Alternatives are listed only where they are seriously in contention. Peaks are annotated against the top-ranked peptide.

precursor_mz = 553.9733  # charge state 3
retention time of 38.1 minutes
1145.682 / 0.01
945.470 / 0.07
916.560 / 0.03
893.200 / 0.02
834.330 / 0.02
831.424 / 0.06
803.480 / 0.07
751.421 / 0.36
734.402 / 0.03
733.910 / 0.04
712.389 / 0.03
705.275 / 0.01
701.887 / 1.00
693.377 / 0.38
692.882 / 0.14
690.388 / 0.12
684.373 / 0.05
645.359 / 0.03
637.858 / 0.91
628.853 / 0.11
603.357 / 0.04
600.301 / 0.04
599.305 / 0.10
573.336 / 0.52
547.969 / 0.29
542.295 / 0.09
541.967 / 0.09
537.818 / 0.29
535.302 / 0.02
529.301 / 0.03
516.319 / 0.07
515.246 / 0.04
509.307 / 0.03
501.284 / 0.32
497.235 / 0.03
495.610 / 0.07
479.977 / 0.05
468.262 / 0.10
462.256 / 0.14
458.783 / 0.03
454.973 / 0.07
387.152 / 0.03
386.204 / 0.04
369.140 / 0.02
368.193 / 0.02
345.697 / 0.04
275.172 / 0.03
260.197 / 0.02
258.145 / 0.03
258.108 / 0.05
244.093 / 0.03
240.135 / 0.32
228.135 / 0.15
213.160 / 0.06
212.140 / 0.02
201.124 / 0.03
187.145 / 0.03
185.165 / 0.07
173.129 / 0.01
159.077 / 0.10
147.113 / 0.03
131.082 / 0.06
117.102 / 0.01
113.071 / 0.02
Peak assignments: 603.357 y5, 690.388 y6 +S, 345.697 y6 2+, 803.480 y7 +L, 916.560 y8 +L, 458.783 y8 2+, 509.307 y9 2+ +T, 537.818 y10 2+ +G, 573.336 y11 2+ +A, 637.858 y12 2+ +E, 701.887 y13 2+ +Q, 468.262 y13 3+, 751.421 y14 2+ +V, 501.284 y14 3+, 159.077 b2 +GT, 258.145 b3 +V, 386.204 b4 +Q, 515.246 b5 +E, 529.301 y10-NH3 2+, 628.853 y12-H2O 2+, 692.882 y13-H2O 2+, 693.377 y13-NH3 2+, 240.135 b3-H2O, 368.193 b4-H2O, 497.235 b5-H2O, 734.402 b15-H2O 2+, 131.082 a2, 547.969 precursor-H2O 3+, 173.129 internal TV-CO, 201.124 internal TV, 228.135 internal VQ, 258.108 internal QE
Peptide matches:
1) GTVQEAGTLLSSKNVR | confident
Modifications: none | Matched intensity: 80% | Cleavages seen: 10 of 15 | Source protein: Ankyrin repeat and MYND domain-containing protein 2 (ANKMY2, Q8IV38) | Protein positions: 23-38 | Protein's organism: Homo sapiens | Residues the ladder does not order: G1-T2, S12-R16
Likely interfering peptide: VLEEQINEGEQQLK [z=3] - 147.113 y1, 213.160 b2, 260.197 y2, 599.305 b5, 645.359 y5, 712.389 b6, 831.424 y7, 945.470 y8

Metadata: Origin (species): Homo sapiens. Enzyme used for proteolysis: trypsin. The technique used to fragment the peptides was HCD.